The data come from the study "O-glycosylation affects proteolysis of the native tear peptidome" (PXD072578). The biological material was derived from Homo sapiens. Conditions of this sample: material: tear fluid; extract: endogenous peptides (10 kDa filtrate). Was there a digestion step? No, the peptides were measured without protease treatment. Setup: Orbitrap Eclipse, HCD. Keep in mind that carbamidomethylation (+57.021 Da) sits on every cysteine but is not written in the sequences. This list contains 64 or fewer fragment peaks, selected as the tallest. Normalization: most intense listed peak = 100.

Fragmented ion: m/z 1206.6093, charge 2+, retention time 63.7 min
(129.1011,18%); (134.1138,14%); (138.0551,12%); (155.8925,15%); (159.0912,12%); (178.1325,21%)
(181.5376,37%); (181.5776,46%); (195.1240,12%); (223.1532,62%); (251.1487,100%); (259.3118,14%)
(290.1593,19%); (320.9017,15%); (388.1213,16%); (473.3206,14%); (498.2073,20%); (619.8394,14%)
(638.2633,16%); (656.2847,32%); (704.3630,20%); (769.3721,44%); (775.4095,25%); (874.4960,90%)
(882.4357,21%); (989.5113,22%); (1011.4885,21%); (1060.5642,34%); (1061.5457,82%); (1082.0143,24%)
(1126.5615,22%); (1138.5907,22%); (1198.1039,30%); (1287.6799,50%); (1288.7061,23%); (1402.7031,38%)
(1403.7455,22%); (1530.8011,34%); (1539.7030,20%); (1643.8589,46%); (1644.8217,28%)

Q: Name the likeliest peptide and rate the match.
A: HLSCSALLQDNIADAVACAKRV
Assignment confidence: almost certain
Competing matches: -

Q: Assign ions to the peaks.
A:
251.1487  b2+
874.4960  y8+
223.1532  a2+
1287.6799  y12+
1643.8589  y15+
769.3721  b7+
1402.7031  y13+
1060.5642  y10+
656.2847  b6+
1198.1039  precursor-NH3++
989.5113  y9+
882.4357  b8+
498.2073  b4+
638.2633  b6-H2O+
473.3206  y4+

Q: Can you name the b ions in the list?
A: b2, b4, b6, b7 and b8.